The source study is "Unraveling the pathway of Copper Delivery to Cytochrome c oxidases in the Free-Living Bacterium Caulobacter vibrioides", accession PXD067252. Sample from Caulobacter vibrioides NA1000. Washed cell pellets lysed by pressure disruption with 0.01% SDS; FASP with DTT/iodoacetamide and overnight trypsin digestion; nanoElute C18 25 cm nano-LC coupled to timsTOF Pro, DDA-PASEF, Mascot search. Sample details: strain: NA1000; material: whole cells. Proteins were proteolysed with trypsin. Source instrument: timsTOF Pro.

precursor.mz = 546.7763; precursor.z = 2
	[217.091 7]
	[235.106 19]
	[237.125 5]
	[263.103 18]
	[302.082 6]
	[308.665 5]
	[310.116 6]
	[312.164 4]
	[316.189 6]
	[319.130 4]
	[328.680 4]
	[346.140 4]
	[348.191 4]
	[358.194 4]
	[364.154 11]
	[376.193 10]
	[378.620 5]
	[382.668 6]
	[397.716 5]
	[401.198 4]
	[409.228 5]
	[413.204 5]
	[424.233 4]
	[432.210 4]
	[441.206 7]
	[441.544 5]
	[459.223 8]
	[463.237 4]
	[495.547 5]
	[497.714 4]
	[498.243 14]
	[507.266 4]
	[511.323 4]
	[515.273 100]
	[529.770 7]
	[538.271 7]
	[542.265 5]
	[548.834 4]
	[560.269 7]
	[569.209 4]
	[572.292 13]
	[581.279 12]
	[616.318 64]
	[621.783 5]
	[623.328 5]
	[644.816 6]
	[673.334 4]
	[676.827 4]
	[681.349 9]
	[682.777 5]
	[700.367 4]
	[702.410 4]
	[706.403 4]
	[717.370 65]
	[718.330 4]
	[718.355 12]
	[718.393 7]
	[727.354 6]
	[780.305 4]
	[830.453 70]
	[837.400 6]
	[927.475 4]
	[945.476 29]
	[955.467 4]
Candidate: FDLTTPWGR
Conf.: firm
Mods: none
Elemental formula: C51H73N13O14
Theoretical neutral mass: 1091.5400 Da
Precursor mass error: -1.8 ppm
Share of listed intensity explained: 61%
Backbone bonds with an ion: 5 of 8
Protein: Protein tyrosine phosphatase CtpA (ctpA, A0A0H3C5L5)
Residues: 4-12
Taxon: Caulobacter vibrioides
Measured neutral mass: 1091.538 Da
Order not shown by the fragments: P6-R9
Annotation:
	[217.091 7] none
	[235.106 19] a2
	[237.125 5] none
	[263.103 18] b2
	[302.082 6] none
	[308.665 5] y5++
	[310.116 6] none
	[312.164 4] none
	[316.189 6] int(LTT)
	[319.130 4] none
	[328.680 4] none
	[346.140 4] none
	[348.191 4] a3
	[358.194 4] none
	[364.154 11] none
	[376.193 10] none
	[378.620 5] none
	[382.668 6] none
	[397.716 5] none
	[401.198 4] y3-NH3
	[409.228 5] none
	[413.204 5] none
	[424.233 4] none
	[432.210 4] none
	[441.206 7] none
	[441.544 5] none
	[459.223 8] b4-H2O
	[463.237 4] none
	[495.547 5] none
	[497.714 4] none
	[498.243 14] y4-NH3
	[507.266 4] none
	[511.323 4] none
	[515.273 100] y4
	[529.770 7] none
	[538.271 7] p-NH3++
	[542.265 5] none
	[548.834 4] none
	[560.269 7] b5-H2O
	[569.209 4] none
	[572.292 13] none
	[581.279 12] none
	[616.318 64] y5
	[621.783 5] none
	[623.328 5] none
	[644.816 6] none
	[673.334 4] none
	[676.827 4] none
	[681.349 9] none
	[682.777 5] none
	[700.367 4] none
	[702.410 4] none
	[706.403 4] none
	[717.370 65] y6
	[718.330 4] none
	[718.355 12] none
	[718.393 7] none
	[727.354 6] none
	[780.305 4] none
	[830.453 70] y7
	[837.400 6] none
	[927.475 4] y8-H2O
	[945.476 29] y8
	[955.467 4] none